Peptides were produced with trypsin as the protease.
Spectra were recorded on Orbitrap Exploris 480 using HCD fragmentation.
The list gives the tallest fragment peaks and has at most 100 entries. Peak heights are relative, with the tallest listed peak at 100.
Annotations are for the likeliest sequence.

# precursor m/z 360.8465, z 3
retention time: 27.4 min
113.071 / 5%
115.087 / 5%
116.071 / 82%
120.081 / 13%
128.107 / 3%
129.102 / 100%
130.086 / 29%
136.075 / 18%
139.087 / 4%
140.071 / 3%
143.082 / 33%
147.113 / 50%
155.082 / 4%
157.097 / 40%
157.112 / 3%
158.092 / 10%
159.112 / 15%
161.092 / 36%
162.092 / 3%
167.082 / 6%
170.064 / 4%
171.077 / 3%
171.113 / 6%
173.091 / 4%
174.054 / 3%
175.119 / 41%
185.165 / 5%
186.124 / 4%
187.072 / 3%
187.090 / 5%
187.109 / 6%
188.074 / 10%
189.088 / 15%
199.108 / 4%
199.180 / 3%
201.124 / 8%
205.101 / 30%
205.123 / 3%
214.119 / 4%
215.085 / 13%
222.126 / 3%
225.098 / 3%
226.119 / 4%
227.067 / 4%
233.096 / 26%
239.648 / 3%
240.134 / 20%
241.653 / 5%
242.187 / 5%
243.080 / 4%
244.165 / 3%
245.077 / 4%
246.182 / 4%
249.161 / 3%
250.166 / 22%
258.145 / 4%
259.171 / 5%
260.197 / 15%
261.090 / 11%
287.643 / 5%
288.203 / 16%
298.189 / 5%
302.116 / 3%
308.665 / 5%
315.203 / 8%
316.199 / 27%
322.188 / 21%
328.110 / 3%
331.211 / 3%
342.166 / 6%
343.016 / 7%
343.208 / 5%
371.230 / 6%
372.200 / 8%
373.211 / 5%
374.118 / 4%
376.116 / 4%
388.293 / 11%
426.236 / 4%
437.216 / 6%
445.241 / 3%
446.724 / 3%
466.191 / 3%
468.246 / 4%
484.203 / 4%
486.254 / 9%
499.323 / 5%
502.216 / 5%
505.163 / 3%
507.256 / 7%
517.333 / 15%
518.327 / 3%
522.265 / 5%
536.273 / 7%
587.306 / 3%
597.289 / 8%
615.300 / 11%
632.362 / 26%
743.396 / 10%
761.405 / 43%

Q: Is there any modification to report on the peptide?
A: No, nothing to report.

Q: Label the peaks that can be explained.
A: {"y1 +K": 147.113, "y2 +L": 260.197, "y3 +K": 388.293, "y4 +E": 517.333, "y4++": 259.171, "y5 +D": 632.362, "y6 +E": 761.405, "y7++ +M": 446.724, "b2 +ST": 189.088, "y1-H2O": 129.102, "y1-NH3": 130.086, "y2-H2O": 242.187, "y4-H2O": 499.323, "y4-H2O++": 250.166, "y6-H2O": 743.396, "y6-H2O++": 372.200, "b2-H2O": 171.077, "b3-H2O": 302.116, "a2": 161.092, "internal EKL": 371.230, "internal EDE": 374.118, "internal MED": 376.116, "internal DEKL": 486.254, "internal EDEK": 502.216, "internal MEDE": 505.163}

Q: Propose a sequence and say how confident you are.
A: STMEDEKLK [near certain, 99%]

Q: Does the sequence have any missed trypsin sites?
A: 1, after K7.